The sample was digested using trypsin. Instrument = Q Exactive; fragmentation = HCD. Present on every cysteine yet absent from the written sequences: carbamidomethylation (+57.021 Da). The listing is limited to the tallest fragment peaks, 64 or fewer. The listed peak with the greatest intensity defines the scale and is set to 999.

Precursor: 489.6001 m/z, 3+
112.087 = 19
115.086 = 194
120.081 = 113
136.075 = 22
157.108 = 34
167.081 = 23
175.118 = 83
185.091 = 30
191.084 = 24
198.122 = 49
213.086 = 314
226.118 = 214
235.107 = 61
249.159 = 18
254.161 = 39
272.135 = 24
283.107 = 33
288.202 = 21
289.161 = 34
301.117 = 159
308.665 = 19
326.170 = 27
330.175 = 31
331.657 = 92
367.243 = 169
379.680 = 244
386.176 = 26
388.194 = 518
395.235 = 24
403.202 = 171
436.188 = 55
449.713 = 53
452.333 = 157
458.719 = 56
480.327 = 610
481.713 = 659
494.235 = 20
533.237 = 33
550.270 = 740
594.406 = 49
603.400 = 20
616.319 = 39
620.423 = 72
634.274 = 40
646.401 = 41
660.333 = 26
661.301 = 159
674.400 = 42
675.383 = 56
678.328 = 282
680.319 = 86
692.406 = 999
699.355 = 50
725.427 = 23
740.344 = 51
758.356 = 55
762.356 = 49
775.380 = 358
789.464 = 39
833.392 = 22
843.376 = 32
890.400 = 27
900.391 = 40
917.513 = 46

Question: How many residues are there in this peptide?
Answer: 12 residues in total.

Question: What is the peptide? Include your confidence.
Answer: RPILPDPQFNNR, 0.99

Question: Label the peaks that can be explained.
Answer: b6 at 692.406, y4 at 550.270, b4 at 480.327, y6 2+ at 388.194, y6 at 775.380, int PD at 213.086, y5 at 678.328, y6-NH3 2+ at 379.680, int PQ at 226.118, y3 at 403.202, b3 at 367.243, y5-NH3 at 661.301, a4 at 452.333, Imm-F at 120.081, y1 at 175.118, b6-NH3 at 675.383, y6-NH3 at 758.356, int PQ-CO at 198.122, b8 at 917.513, b6-H2O at 674.400, b2 at 254.161, b7 at 789.464, y1-H2O at 157.108, y2 at 289.161, int PD-CO at 185.091, int LPD at 326.170, y7 at 890.400, y3-NH3 at 386.176, y2-NH3 at 272.135, b7 2+ at 395.235, y8 2+ at 494.235, Imm-R-NH3 at 112.087

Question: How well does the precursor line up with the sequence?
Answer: The m/z calculates to 489.6003, so the error is -0.4 ppm.

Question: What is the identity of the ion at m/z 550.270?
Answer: It is y4 at m/z 550.270: the last 4 residues (FNNR), charge 1+.